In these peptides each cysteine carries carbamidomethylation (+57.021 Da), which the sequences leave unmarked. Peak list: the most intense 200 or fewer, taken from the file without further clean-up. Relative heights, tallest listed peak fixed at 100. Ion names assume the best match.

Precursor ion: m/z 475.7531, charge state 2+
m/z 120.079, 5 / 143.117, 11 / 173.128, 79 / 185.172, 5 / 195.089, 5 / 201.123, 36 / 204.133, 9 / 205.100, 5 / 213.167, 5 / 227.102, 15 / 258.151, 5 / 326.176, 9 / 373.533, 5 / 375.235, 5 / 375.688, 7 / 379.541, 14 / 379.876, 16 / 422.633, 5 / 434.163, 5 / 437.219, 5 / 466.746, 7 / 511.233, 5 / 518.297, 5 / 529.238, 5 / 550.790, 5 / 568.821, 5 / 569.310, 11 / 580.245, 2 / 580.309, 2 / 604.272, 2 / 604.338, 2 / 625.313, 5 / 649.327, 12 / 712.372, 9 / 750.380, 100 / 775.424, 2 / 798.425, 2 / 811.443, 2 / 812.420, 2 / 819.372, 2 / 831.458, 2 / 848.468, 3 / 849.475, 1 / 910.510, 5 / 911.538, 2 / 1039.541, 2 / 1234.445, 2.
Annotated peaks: 173.128 is a2 | 201.123 is b2 | 204.133 is y2 | 375.688 is y7++ | 466.746 is parent-H2O++ | 518.297 is y5 | 529.238 is b5-H2O | 649.327 is y6 | 750.380 is y7
Sequence: TVTMNSLGK
ID confidence: probable
Modified residues: none | Chemical formula: C39H71N11O14S | Monoisotopic mass: 949.4903 Da | Precursor mass error: +1.5 ppm | Bonds covered: 4 of 8 | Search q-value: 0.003 | Order not fixed by the main ion series: T1-V2, N5-L7, G8-K9

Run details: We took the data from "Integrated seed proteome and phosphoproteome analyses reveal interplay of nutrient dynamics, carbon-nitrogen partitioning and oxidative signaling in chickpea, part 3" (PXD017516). Organism(s): Cicer arietinum. Digested with trypsin. Instrument of acquisition: TripleTOF 6600.